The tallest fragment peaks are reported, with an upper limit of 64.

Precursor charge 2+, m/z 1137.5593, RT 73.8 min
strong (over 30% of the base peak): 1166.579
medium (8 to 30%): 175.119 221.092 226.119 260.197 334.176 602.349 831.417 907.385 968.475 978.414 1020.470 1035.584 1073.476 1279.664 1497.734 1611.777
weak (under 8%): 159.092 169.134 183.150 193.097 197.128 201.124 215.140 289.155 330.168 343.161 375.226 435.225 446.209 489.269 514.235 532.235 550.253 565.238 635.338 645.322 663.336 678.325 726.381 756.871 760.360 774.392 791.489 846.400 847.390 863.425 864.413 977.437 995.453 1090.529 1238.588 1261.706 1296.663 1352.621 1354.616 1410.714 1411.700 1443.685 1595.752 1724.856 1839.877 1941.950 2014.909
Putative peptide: GYLTDLNSMIPTHGGDINDIK
Assignment confidence: 99%
Modified residues: none
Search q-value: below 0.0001
Species: Mus musculus
Measured neutral mass: 2273.104 Da
Fragment assignments: {"193.10": "a2", "197.13": "LT-18 internal", "215.14": "LT internal", "221.09": "b2", "260.20": "y2", "330.17": "LTD internal", "334.18": "b3", "343.16": "DLN internal", "375.23": "y3", "435.23": "b4", "446.21": "LNSM internal", "489.27": "y4", "532.24": "b5-18", "550.25": "b5", "565.24": "PTHGGD internal", "602.35": "y5", "635.34": "a6", "645.32": "b6-18", "663.34": "b6", "760.36": "b7-17", "774.39": "y7", "831.42": "y8", "846.40": "b8-18", "847.39": "b8-17", "864.41": "b8", "968.48": "y9", "977.44": "b9-18", "978.41": "b9-17", "995.45": "b9", "1090.53": "b10-18", "1166.58": "y11", "1279.66": "y12", "1410.71": "y13", "1443.69": "b13", "1497.73": "y14", "1611.78": "y15", "1724.86": "y16", "1839.88": "y17", "2014.91": "b19"}

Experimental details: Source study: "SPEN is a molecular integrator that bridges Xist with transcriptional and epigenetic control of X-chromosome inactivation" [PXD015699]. Species: Mus musculus. Enzyme: trypsin. The peptide ions were fragmented by HCD; the mass spectrometer was Q Exactive HF-X.